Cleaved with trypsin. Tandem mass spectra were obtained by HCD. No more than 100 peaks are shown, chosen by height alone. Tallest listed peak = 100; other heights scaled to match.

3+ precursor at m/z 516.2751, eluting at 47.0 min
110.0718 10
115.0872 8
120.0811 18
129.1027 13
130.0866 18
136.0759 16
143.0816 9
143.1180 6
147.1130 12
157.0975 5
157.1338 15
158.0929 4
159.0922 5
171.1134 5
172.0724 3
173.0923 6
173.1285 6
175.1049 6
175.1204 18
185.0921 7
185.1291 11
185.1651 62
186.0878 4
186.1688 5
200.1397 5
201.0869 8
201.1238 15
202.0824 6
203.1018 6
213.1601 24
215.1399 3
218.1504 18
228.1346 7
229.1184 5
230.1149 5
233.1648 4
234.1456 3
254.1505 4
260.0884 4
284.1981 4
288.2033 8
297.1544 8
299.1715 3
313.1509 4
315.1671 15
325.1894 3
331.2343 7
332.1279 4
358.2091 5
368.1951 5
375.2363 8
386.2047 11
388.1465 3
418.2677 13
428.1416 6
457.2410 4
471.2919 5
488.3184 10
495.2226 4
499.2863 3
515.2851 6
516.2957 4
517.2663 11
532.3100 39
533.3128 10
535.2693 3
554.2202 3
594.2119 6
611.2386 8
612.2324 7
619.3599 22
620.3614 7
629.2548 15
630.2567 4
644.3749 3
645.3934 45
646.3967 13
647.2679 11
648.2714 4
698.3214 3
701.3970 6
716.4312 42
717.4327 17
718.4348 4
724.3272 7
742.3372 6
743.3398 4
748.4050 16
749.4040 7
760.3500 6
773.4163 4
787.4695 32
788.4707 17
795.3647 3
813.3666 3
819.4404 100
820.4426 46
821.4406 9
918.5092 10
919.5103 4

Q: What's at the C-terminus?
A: K = lysine.

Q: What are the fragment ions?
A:
| m/z | ion |
|---|---|
| 645.3934 | y6 |
| 716.4312 | y7 |
| 532.3100 | y5 |
| 787.4695 | y8 |
| 130.0866 | y1-NH3 |
| 218.1504 | y2 |
| 788.4707 | y8 M+1 |
| 717.4327 | y7 M+1 |
| 201.1238 | y2-NH3 |
| 629.2548 | b7-H2O |
| 315.1671 | int(LNS) |
| 646.3967 | y6 M+1 |
| 129.1027 | y1-H2O |
| 418.2677 | y4 |
| 147.1130 | y1 |
| 386.2047 | int(ALNS) |
| 647.2679 | b7 |
| 533.3128 | y5 M+1 |
| 297.1544 | int(LNS-H2O) |
| 331.2343 | y3 |
| 185.0921 | b2-H2O |
| 760.3500 | b8 |
| 742.3372 | b8-H2O |
| 203.1018 | b2 |
| 200.1397 | y2-H2O |
| 718.4348 | y7 M+2 |
| 313.1509 | b3-H2O |
| 630.2567 | b7-H2O M+1 |
| 260.0884 | int(GSD) |
| 743.3398 | b8-H2O M+1 |
| 648.2714 | b7 M+1 |
| 299.1715 | int(ALN) |
| 388.1465 | int(QGSD) |

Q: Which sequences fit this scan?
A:
- TTQGSDGLAALNSLAK (0.99)